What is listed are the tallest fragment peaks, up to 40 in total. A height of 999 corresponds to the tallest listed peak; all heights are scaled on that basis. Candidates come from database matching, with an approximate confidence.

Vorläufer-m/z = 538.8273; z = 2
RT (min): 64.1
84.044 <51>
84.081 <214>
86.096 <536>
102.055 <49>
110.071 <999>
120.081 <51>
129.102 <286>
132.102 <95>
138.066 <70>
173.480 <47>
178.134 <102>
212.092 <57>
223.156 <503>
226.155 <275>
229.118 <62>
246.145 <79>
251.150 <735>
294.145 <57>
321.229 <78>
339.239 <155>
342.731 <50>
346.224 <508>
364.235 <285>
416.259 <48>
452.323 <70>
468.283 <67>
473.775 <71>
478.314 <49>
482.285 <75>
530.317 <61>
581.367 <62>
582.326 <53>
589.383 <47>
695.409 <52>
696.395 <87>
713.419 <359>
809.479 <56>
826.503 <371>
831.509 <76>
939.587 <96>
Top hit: HLLPKIENL 0.99
Formula: C50H85N13O13
Bond coverage: 6 of 8
Source protein: Sacsin (SACS, Q9NZJ4)
Location: 3480-3488
Protein's organism: Homo sapiens
Measured neutral mass: 1075.640 Da
Residues the ladder does not order: P4-K5, I6-E7
Peak assignments: imm(H) (110.071) | b2 (251.150) | imm(L/I) (86.096) | b3-H2O (346.224) | a2 (223.156) | y7 (826.503) | y6 (713.419) | b3 (364.235) | PK internal (226.155) | imm(K-NH3) (84.081) | LPK internal (339.239) | y8 (939.587) | y1 (132.102) | y6-NH3 (696.395) | y2 (246.145) | b7 (831.509) | LLPK internal (452.323) | PKIE internal (468.283) | y2-NH3 (229.118) | parent-NH3^2 (530.317) | y7-NH3 (809.479) | PKIEN internal (582.326) | y6-H2O (695.409) | imm(E-H2O) (84.044) | b6-H2O^2 (342.731) | imm(E) (102.055) | b7^2 (416.259) | b5 (589.383)

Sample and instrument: Sampled organism(s): Homo sapiens. Experimental condition: run type: fraction series; strain: SK-N-MC expressing HLA-A*02:01; material: cells; health: Ewing sarcoma; treatment: interferon gamma; dose: 100 IU/mL; time: 24 h; extract: HLA class I peptides (bb7.2 immunoprecipitation); fraction: 3. Take into account that no protease digestion was applied to these peptides. Tandem mass spectra were obtained on Orbitrap Fusion by means of HCD fragmentation.